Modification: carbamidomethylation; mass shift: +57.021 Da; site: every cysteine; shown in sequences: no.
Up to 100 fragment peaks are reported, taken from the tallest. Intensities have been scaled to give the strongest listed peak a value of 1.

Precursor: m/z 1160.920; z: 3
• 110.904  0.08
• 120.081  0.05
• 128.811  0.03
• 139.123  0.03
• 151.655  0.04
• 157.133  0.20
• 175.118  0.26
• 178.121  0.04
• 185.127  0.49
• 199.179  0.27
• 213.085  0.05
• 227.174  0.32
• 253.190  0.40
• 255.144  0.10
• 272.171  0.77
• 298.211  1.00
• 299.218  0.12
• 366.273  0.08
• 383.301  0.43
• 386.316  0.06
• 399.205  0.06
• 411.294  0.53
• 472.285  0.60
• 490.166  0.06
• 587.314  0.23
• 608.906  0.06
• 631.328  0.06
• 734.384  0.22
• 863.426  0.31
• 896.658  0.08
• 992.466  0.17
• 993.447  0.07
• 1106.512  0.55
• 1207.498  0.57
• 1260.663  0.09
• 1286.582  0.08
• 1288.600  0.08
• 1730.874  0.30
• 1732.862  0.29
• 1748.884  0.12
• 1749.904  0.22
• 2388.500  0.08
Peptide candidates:
#1 [Carbamyl]-AEIYPIMDKSSRTRLALIICNEEFDSIPR (prob. 90%)
Chemical formula: C151H246N42O48S2 | Source protein: Caspase-1 (CASP1, P29466) | Residues: 150-178 | Residues whose order the peaks leave open: A1-C20, S26-I27
Explained peaks:
  120.081 Imm-F
  175.118 y1
  255.144 y2-NH3
  272.171 y2
  298.211 int LAL
  411.294 int LALI
  472.285 y4
  587.314 y5
  734.384 y6
  863.426 y7
  992.466 y8
  1106.512 y9

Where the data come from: organism=Homo sapiens. MS2 fragmentation method: HCD.